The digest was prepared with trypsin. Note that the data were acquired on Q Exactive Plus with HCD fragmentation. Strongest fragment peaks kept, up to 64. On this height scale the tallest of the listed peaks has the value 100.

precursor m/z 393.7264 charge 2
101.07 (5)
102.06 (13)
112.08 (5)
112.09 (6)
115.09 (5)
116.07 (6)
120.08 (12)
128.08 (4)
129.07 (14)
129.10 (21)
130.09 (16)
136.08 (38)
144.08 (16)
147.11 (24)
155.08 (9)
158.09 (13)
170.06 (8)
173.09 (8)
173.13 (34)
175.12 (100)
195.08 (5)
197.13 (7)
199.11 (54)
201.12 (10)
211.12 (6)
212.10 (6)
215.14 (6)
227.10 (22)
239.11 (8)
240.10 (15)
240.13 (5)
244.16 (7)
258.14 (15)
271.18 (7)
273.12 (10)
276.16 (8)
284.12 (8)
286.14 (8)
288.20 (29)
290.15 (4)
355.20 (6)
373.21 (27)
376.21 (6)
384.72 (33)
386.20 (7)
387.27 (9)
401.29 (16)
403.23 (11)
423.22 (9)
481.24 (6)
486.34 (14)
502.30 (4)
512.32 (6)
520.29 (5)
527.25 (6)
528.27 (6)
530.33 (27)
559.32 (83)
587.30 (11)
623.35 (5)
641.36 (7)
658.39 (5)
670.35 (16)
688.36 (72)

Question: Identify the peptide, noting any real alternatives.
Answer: GAQELIR
Est. probability: 90%
Could also be: NGEVVLR (5%)
The evidence is split between these peptides.

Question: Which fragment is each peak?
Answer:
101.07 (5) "a2"
102.06 (13) "E immonium"
112.08 (5) "?"
112.09 (6) "R-NH3 immonium"
115.09 (5) "?"
116.07 (6) "?"
120.08 (12) "?"
128.08 (4) "?"
129.07 (14) "b2"
129.10 (21) "?"
130.09 (16) "?"
136.08 (38) "?"
144.08 (16) "?"
147.11 (24) "?"
155.08 (9) "?"
158.09 (13) "y1-NH3"
170.06 (8) "?"
173.09 (8) "?"
173.13 (34) "?"
175.12 (100) "y1"
195.08 (5) "?"
197.13 (7) "?"
199.11 (54) "?"
201.12 (10) "?"
211.12 (6) "?"
212.10 (6) "?"
215.14 (6) "?"
227.10 (22) "?"
239.11 (8) "b3-H2O"
240.10 (15) "b3-NH3"
240.13 (5) "?"
244.16 (7) "?"
258.14 (15) "?"
271.18 (7) "y2-NH3"
273.12 (10) "?"
276.16 (8) "?"
284.12 (8) "?"
286.14 (8) "?"
288.20 (29) "y2"
290.15 (4) "?"
355.20 (6) "?"
373.21 (27) "?"
376.21 (6) "?"
384.72 (33) "parent-H2O++"
386.20 (7) "?"
387.27 (9) "?"
401.29 (16) "y3"
403.23 (11) "?"
423.22 (9) "?"
481.24 (6) "b5-H2O"
486.34 (14) "?"
502.30 (4) "?"
512.32 (6) "y4-H2O"
520.29 (5) "?"
527.25 (6) "?"
528.27 (6) "?"
530.33 (27) "y4"
559.32 (83) "?"
587.30 (11) "?"
623.35 (5) "?"
641.36 (7) "y5-NH3"
658.39 (5) "y5"
670.35 (16) "?"
688.36 (72) "?"

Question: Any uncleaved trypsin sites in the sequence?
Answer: Missed cleavages: none.

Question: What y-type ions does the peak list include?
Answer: y1, y2, y3, y4 and y5.

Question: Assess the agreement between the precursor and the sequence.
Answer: Since the calculated m/z is 393.7271, the error works out to -1.7 ppm.